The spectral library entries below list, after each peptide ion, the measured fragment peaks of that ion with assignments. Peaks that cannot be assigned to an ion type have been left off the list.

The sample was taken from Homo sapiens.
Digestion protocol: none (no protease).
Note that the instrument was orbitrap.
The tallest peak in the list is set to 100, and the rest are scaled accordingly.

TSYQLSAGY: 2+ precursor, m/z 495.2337
m/z:74.0610 int:4.13 annotation:a1
m/z:84.0453 int:3.37 annotation:imm Q-NH3
m/z:86.0970 int:19.78 annotation:imm L/I
m/z:129.0665 int:3.50 annotation:internal-AG
m/z:136.0760 int:66.85 annotation:imm Y
m/z:182.0818 int:100.00 annotation:y1
m/z:189.0876 int:10.55 annotation:b2
m/z:239.1025 int:63.09 annotation:y2
m/z:310.1413 int:4.33 annotation:y3
m/z:662.3221 int:6.37 annotation:b6-H2O
m/z:680.3231 int:8.47 annotation:b6
m/z:733.3528 int:3.30 annotation:b7-H2O
Certainty: 90%

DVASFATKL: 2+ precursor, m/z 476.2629
m/z:72.0816 int:10.93 annotation:imm V
m/z:84.0817 int:4.56 annotation:imm K-NH3
m/z:86.0970 int:9.14 annotation:imm L/I
m/z:88.0397 int:1.61 annotation:a1
m/z:120.0815 int:7.79 annotation:imm F
m/z:132.1023 int:2.83 annotation:y1
m/z:159.0768 int:2.08 annotation:internal-AS
m/z:173.0912 int:1.18 annotation:internal-AT
m/z:187.1085 int:100.00 annotation:a2
m/z:212.1399 int:2.43 annotation:internal-TK-H2O
m/z:215.1032 int:29.42 annotation:b2
m/z:230.1507 int:11.19 annotation:internal-TK
m/z:260.1974 int:11.38 annotation:y2
m/z:286.1406 int:4.96 annotation:b3
m/z:288.1344 int:4.20 annotation:internal-ASF-H2O
m/z:306.1458 int:4.09 annotation:internal-ASF
m/z:361.2442 int:7.43 annotation:y3
m/z:377.1840 int:3.63 annotation:internal-ASFA
m/z:407.1929 int:2.85 annotation:internal-SFAT
m/z:432.2803 int:5.94 annotation:y4
m/z:579.3528 int:5.60 annotation:y5
m/z:666.3829 int:8.33 annotation:y6
m/z:719.4098 int:2.64 annotation:y7-H2O
m/z:737.4205 int:26.90 annotation:y7
Certainty: 99%

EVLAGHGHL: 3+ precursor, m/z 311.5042
m/z:84.0450 int:11.99 annotation:imm E-H2O
m/z:86.0971 int:100.00 annotation:imm L/I
m/z:110.0717 int:6.65 annotation:imm H
m/z:132.1027 int:6.13 annotation:y1
m/z:157.1342 int:10.88 annotation:internal-LA-CO
m/z:185.1287 int:4.85 annotation:internal-LA
m/z:195.0883 int:5.92 annotation:internal-GH
m/z:201.1239 int:6.60 annotation:a2
m/z:211.1070 int:2.19 annotation:b2-H2O
m/z:232.1246 int:1.97 annotation:y4(2+)
m/z:260.6356 int:4.64 annotation:y5(2+)
m/z:269.1621 int:6.30 annotation:y2
m/z:296.1541 int:5.99 annotation:y6(2+)
m/z:326.1827 int:6.60 annotation:y3
m/z:389.1669 int:4.31 annotation:internal-GHGH
m/z:463.2436 int:2.66 annotation:y4
m/z:520.2639 int:10.72 annotation:y5
m/z:591.3005 int:11.17 annotation:y6
m/z:932.4944 int:4.04 annotation:precursor
Certainty: 99%

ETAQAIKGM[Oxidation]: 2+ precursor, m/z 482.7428
m/z:84.0452 int:9.01 annotation:imm E-H2O
m/z:84.0814 int:5.57 annotation:imm K-NH3
m/z:101.0716 int:16.88 annotation:imm Q
m/z:102.0553 int:8.22 annotation:a1
m/z:145.0974 int:6.65 annotation:internal-TA-CO
m/z:159.0767 int:5.79 annotation:y2-CH4SO
m/z:166.0530 int:7.32 annotation:y1
m/z:173.0929 int:7.07 annotation:internal-TA
m/z:200.1030 int:37.28 annotation:internal-AQ
m/z:203.1029 int:20.80 annotation:a2
m/z:213.0872 int:39.31 annotation:b2-H2O
m/z:223.0750 int:18.86 annotation:y2
m/z:231.0981 int:16.52 annotation:b2
m/z:242.1872 int:12.83 annotation:internal-IK
m/z:271.1401 int:12.52 annotation:internal-AQA
m/z:284.1242 int:20.39 annotation:b3-H2O
m/z:287.1721 int:11.37 annotation:y3-CH4SO
m/z:301.1512 int:23.69 annotation:internal-TAQ
m/z:351.1702 int:81.93 annotation:y3
m/z:370.2458 int:4.68 annotation:internal-AIKG
m/z:412.1826 int:23.18 annotation:b4-H2O
m/z:464.2543 int:55.08 annotation:y4
m/z:471.2929 int:6.65 annotation:y5-CH4SO
m/z:535.2910 int:100.00 annotation:y5
m/z:646.3248 int:56.74 annotation:y6-NH3
m/z:663.3483 int:11.82 annotation:y6
m/z:734.3850 int:21.81 annotation:y7
Certainty: 99%